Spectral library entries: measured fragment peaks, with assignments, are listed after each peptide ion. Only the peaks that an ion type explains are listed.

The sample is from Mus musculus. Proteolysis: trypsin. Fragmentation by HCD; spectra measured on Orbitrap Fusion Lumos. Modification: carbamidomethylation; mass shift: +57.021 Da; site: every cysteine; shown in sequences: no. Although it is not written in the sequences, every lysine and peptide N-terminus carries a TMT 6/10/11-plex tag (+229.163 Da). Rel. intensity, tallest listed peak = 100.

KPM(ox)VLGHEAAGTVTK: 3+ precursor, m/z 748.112
230.170 68 tag ion
324.130 12 int(GHE)
376.276 40 y1
465.797 11 b4++
477.324 75 y2
522.338 11 b5++
522.840 12 b5++ isotope
550.849 14 b6++
559.434 21 a1
571.823 10 y9++
576.392 39 y3
587.428 89 b1
619.379 16 b7++
677.440 28 y4
683.899 19 b8++
734.461 100 y5
805.498 75 y6
866.586 24 b4-CH4SO
876.535 99 y7
979.670 17 b5-CH4SO
980.672 18 b5-CH4SO isotope
987.567 17 y8-H2O
1005.577 53 y8
1036.691 44 b6-CH4SO
1100.689 13 b6
1199.655 15 y10
1200.660 22 y10 isotope
Match confidence: confident, 99%

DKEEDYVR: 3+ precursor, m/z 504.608
136.076 12 Imm-Y
158.092 5 y1-NH3
175.119 26 y1
230.170 20 tag ion
257.161 3 y2-NH3
345.197 7 b1
416.252 7 b3++
437.250 33 y3
480.774 7 b4++
487.308 3 int(KE)
529.281 3 b5-H2O++
538.287 100 b5++
552.277 6 y4
584.314 13 y7++
619.818 24 b6++
669.349 3 b7++
681.319 4 y5
731.376 4 int(KEED)
810.363 3 y6
1075.563 4 b5
Match confidence: confident, 99%

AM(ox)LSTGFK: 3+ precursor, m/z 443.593
120.081 33 Imm-F
230.170 35 tag ion
273.213 11 a1
301.208 91 b1
359.250 2 y1-NH3
376.276 88 y1
384.245 45 b2-CH4SO
448.243 100 b2
497.329 13 b3-CH4SO
523.344 38 y2
533.332 21 a3
561.327 21 b3
580.366 49 y3
584.361 9 b4-CH4SO
620.364 2 a4
630.348 7 b4-H2O
648.359 5 b4
663.403 2 y4-H2O
681.413 21 y4
685.409 2 b5-CH4SO
742.428 3 b6-CH4SO
768.445 2 y5
806.428 3 b6
Match confidence: confident, 99%

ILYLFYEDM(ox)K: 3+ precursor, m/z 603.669
120.081 44 Imm-F
136.076 58 Imm-Y
230.170 28 tag ion
265.118 6 int(YE-CO)
287.673 3 y3-CH4SO++
293.113 4 int(YE)
315.259 10 a1
319.673 1 y3++
343.254 21 b1
376.276 29 y1
408.140 2 int(YED)
428.343 3 a2
456.338 45 b2
459.313 27 y2-CH4SO
523.311 10 y2
574.340 32 y3-CH4SO
591.407 12 a3
619.401 100 b3
620.327 2 y3-H2O
638.338 15 y3
703.382 25 y4-CH4SO
704.490 12 a4
732.485 90 b4
749.370 5 y4-H2O
767.380 9 y4
851.558 11 a5
866.445 13 y5-CH4SO
879.553 36 b5
930.443 4 y5
1013.513 2 y6-CH4SO
1014.622 2 a6
1042.616 2 b6
Match confidence: confident, 99%